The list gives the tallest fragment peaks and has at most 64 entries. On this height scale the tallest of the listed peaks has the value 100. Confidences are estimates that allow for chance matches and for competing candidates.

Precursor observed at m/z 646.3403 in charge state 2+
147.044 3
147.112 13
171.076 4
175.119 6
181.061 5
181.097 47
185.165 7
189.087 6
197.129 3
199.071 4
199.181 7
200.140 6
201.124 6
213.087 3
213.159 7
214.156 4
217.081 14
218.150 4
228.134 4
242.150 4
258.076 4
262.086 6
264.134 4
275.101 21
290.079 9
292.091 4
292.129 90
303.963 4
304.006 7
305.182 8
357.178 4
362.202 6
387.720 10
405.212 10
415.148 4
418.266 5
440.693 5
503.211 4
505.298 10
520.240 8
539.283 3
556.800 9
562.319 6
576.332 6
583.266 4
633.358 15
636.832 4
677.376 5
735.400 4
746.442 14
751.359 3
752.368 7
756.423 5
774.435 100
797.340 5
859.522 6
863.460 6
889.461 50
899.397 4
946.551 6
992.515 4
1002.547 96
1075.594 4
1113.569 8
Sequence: SEESLIATVQSK
How sure: fairly high, 90%
Close rivals: none found
Mods: none
Formula: C54H94N14O22
Monoisotopic mass: 1290.6667 Da
Error: -0.5 ppm
Share of listed intensity explained: 13%
Taxon: Bos taurus
Measured neutral mass: 1290.666 Da
Residues whose order the peaks leave open: S1-E2, T8-V9, Q10-S11
Fragment annotation: [(633.358, "y6"), (746.442, "y7"), (217.081, "b2"), (147.112, "y1"), (562.319, "y5"), (946.551, "y9"), (189.087, "a2"), (362.202, "y3"), (859.522, "y8"), (199.071, "b2-H2O"), (415.148, "b4-H2O"), (1075.594, "y10")]
Apparently also in the isolation window: YQLDPTASISAK [z=2] - y2 218.150, b2 292.129, y3 305.182, b3 405.212, y4 418.266, y5 505.298, b4 520.240, y6 576.332, y8 774.435, y9 889.461, y10 1002.547

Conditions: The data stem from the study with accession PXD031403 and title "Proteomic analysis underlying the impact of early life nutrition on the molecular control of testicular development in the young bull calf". Sample species: Bos taurus. Experimental condition: material: testes parenchyma. Cleavage enzyme: trypsin. Instrument = Q Exactive; fragmentation = HCD.